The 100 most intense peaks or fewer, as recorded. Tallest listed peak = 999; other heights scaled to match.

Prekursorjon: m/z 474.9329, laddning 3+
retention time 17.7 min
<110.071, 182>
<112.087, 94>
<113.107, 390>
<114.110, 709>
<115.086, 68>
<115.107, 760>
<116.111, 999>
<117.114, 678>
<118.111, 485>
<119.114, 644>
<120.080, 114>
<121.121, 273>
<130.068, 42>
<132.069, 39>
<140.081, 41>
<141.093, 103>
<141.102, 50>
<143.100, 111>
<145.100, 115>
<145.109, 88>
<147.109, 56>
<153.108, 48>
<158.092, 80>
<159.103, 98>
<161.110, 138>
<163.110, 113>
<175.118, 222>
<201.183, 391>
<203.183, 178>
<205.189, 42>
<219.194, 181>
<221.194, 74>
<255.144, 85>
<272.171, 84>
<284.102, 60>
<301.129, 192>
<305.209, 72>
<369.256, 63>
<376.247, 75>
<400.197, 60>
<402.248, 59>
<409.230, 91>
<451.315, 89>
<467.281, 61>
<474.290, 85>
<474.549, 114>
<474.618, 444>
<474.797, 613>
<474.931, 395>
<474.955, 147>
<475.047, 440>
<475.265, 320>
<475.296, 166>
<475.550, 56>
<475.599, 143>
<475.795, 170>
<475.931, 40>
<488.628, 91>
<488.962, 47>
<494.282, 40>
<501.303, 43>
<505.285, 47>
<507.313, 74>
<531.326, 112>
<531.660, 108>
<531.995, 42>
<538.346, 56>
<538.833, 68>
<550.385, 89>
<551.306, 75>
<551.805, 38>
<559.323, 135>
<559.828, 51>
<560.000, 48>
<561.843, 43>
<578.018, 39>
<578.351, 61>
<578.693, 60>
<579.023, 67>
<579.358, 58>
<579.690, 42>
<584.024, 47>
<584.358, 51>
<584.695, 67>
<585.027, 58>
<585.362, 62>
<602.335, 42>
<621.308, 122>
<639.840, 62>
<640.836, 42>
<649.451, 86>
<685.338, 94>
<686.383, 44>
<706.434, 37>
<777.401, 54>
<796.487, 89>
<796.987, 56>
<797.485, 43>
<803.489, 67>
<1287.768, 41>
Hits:
1. (+304.21)-GRQGVGQNFR (85%)
2. something unlisted (15%)
Formula: C53[13C]7H99N22[15N]O17
Error: -1.8 ppm
Share of listed intensity explained: 47%
Bonds covered: 5 of 9
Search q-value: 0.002
Measured neutral mass: 1421.777 Da
Cleavage: one end was not made by the enzyme
Order taken from the database: G1-Q3, G4-V5, G6-Q7
Peak identities:
imm R-NH3: 112.087
tag reporter: 113.107
tag reporter: 114.110
tag reporter: 115.107
tag reporter: 116.111
tag reporter: 117.114
tag reporter: 118.111
tag reporter: 119.114
tag reporter: 121.121
y1-NH3: 158.092
y1: 175.118
tag ion: 305.209
parent 3+: 474.931
parent 3+ isotope: 475.265
parent 3+ 2nd isotope: 475.599
parent 3+ 3rd isotope: 475.931
b7 2+: 494.282
b2-NH3: 501.303
b8 2+: 551.306
b8 2+ isotope: 551.805
y5: 621.308
b4-NH3: 686.383
y7: 777.401

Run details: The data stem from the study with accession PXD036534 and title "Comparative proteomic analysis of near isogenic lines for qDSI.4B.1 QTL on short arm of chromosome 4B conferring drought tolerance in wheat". This one is from Triticum aestivum. Recorded for this sample: strain: near-isogenic line pair qDSI.4B.1-8; material: flag leaf; time: 7 days after anthesis; fraction: 8. Protein cleavage by trypsin. The spectra were recorded on Q Exactive HF.